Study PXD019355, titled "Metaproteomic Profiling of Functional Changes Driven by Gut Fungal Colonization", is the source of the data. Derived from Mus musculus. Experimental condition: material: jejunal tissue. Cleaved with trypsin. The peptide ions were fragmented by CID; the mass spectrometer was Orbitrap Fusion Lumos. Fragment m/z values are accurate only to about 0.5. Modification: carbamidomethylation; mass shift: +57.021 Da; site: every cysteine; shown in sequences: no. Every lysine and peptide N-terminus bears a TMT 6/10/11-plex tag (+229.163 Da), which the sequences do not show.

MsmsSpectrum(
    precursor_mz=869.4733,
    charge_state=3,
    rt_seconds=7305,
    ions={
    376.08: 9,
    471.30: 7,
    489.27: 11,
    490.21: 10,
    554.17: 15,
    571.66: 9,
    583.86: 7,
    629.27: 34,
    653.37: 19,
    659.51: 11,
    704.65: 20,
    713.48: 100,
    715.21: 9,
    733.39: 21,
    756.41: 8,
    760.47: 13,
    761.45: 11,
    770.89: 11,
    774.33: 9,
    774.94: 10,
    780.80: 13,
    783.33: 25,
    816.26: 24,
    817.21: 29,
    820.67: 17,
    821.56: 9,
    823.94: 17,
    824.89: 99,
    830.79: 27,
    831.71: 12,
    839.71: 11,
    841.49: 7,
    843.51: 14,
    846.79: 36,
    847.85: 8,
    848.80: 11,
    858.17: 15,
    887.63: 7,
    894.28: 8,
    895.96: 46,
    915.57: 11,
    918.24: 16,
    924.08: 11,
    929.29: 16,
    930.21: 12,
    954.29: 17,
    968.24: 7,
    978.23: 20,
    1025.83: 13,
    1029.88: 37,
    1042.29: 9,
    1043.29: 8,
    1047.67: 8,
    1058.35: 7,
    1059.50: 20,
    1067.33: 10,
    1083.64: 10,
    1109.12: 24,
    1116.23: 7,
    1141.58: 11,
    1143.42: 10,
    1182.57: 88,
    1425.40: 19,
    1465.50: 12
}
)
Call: LWYCDLQQEPNGITGILK [80%]
Precursor neutral mass: 2605.398 Da
Fragment ions:
b9^2 733.39
b16^2 1059.50
y13^2 820.67
y5 760.47
b9 1465.50
y9 1141.58
b13^2 924.08
y2 489.27
y4 659.51
y9^2 571.66
y1 376.08
b17^2 1116.23
y2-18 471.30